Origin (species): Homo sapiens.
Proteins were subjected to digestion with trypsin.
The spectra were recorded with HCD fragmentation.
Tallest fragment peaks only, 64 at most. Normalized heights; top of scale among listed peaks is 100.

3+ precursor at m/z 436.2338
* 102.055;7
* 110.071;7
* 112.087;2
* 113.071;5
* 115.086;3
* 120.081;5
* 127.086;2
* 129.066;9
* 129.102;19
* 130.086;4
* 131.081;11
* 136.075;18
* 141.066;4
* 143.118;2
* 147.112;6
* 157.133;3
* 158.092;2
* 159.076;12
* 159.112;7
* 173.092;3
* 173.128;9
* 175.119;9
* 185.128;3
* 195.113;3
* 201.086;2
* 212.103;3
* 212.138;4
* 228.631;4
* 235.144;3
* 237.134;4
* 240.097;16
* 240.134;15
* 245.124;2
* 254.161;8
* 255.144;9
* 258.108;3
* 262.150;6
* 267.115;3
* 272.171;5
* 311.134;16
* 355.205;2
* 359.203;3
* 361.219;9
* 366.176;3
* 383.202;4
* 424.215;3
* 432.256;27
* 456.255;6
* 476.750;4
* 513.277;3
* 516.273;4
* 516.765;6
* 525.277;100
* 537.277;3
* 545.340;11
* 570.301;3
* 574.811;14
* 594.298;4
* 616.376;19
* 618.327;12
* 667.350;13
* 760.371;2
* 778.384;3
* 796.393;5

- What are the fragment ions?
  525.277 = y10++; 240.134 = b3-H2O; 574.811 = y11++; 667.350 = y7; 618.327 = y12++; 159.076 = b2; 131.081 = a2; 175.119 = y1; 255.144 = y2-NH3; 254.161 = y2-H2O; 102.055 = Imm-E; 516.765 = y10-NH3++; 456.255 = y4; 796.393 = y8; 272.171 = y2; 228.631 = y4++; 594.298 = internal PREPGG; 383.202 = internal PRE; 141.066 = b2-H2O; 516.273 = y10-H2O++; 476.750 = y9++; 513.277 = y5; 212.103 = internal PGG; 570.301 = y6; 778.384 = y8-H2O; 359.203 = y3; 537.277 = internal PREPG; 158.092 = y1-NH3; 112.087 = Imm-R-NH3

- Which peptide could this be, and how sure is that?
  ASVPREPGGPSPR
Estimated probability: 99%

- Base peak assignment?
  The ion at m/z 525.277 is y10++, corresponding to the last 10 residues (PREPGGPSPR), charge 2+.

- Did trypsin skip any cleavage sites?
  1; cleavage was missed after R5.

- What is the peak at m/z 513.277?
  The ion at m/z 513.277 is y5, corresponding to the last 5 residues (GPSPR), charge 1+.

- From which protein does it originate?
  Phosphoribosylformylglycinamidine synthase (PFAS, O15067), residues 1052 to 1064.